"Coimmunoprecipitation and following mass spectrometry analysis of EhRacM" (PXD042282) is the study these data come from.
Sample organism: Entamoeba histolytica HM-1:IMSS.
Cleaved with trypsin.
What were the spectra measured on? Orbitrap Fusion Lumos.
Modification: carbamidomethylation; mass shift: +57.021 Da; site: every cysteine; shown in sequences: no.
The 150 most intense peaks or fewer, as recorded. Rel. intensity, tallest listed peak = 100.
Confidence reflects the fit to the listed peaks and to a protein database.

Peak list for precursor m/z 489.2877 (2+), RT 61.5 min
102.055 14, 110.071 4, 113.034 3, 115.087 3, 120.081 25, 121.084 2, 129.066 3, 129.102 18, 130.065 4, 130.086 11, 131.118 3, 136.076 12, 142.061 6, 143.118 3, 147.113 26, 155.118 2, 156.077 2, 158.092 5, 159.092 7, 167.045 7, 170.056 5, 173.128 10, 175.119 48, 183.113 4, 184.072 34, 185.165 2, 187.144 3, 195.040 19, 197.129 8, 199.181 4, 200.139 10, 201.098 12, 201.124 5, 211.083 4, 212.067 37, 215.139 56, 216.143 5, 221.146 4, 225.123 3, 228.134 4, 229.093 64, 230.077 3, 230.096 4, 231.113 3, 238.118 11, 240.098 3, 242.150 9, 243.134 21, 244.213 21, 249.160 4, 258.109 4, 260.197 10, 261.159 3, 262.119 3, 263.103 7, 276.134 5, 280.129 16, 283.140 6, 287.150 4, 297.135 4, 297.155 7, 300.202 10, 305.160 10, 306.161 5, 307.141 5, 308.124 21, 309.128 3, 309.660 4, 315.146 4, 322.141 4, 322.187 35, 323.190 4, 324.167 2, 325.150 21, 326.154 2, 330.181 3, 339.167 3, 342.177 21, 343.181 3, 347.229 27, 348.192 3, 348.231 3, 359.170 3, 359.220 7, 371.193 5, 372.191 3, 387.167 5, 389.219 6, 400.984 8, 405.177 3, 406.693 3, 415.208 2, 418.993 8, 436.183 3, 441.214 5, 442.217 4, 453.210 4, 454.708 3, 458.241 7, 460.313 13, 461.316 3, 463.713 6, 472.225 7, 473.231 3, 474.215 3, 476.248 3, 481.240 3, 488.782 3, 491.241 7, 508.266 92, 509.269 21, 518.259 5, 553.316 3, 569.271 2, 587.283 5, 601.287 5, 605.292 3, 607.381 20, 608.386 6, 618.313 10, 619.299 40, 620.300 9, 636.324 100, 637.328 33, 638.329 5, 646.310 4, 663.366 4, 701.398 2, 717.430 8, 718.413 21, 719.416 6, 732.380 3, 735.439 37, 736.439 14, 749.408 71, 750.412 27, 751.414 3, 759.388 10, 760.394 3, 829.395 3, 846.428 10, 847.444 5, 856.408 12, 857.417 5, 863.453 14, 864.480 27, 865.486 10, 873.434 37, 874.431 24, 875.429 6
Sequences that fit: {"LEQFLSIK": 0.99}
Modified residues: none | Chemical formula: C46H76N10O13 | Calculated mass: 976.5593 Da | Cleavages seen: 7 of 7 | Taxon: Entamoeba histolytica | Measured neutral mass: 976.561 Da | Order taken from the database: none
Fragment matches:
102.055: imm. E
120.081: imm. F
121.084: imm. F M+1
129.102: y1-18
130.086: y1-17
147.113: y1
215.139: a2
216.143: a2 M+1
225.123: b2-18
243.134: b2
260.197: y2
330.181: int(FLS-18)
347.229: y3
348.192: int(FLS)
348.231: y3 M+1
359.220: y6-18^2+
371.193: b3
387.167: int(EQF-18)
389.219: int(QFL)
405.177: int(EQF)
460.313: y4
461.316: y4 M+1
476.248: int(QFLS)
518.259: b4
607.381: y5
608.386: y5 M+1
717.430: y6-18
718.413: y6-17
719.416: y6-17 M+1
735.439: y6
736.439: y6 M+1
864.480: y7
865.486: y7 M+1
Another precursor seems to contribute: NNLQWFR (2+), giving y1 175.119, b2 229.093, y2 322.187, b3 342.177, y3 508.266, y4 636.324, y5 749.408, y6 863.453